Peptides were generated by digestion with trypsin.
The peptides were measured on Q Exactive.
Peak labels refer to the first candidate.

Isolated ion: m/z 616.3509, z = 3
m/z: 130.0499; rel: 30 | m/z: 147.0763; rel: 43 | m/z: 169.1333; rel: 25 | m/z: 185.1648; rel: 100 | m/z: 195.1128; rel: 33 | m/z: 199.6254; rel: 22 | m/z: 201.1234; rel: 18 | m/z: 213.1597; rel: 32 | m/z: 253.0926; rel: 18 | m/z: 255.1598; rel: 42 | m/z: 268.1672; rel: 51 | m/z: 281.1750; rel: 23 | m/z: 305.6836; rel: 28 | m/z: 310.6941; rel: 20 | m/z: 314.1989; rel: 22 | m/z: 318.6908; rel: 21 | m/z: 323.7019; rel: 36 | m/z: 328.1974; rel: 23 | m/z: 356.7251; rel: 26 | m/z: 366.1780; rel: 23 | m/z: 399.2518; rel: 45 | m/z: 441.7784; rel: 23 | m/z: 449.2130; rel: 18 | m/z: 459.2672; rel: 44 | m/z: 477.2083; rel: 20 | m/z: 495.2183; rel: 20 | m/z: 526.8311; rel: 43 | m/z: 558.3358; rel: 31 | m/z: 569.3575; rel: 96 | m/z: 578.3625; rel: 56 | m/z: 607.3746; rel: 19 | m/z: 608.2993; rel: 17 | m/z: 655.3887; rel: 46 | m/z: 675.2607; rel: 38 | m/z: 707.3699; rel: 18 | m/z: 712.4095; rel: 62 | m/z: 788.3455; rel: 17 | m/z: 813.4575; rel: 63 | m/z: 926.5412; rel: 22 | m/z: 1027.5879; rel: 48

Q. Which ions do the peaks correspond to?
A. 459.2672 = y4, 558.3358 = y5 +V, 655.3887 = y6 +P, 328.1974 = y6 2+, 712.4095 = y7 +G, 813.4575 = y8 +T, 926.5412 = y9 +I, 1027.5879 = y10 +T, 213.1597 = b2 +IV, 707.3699 = b6, 185.1648 = a2, 366.1780 = internal LDH, 495.2183 = internal ELDH

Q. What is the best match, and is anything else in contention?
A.
- IVELDHLTITGPVNLGR | very high

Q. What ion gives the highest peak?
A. At m/z 185.1648 the ion is a2, which denotes the first 2 residues (IV), charge 1+, minus CO.

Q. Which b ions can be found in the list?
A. b2 and b6.

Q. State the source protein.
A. UTP--glucose-1-phosphate uridylyltransferase (AA0117_g7352, A0A177DF97, Alternaria alternata), residues 466 to 482.

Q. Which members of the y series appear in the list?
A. y4, y5, y6, y7, y8, y9 and y10.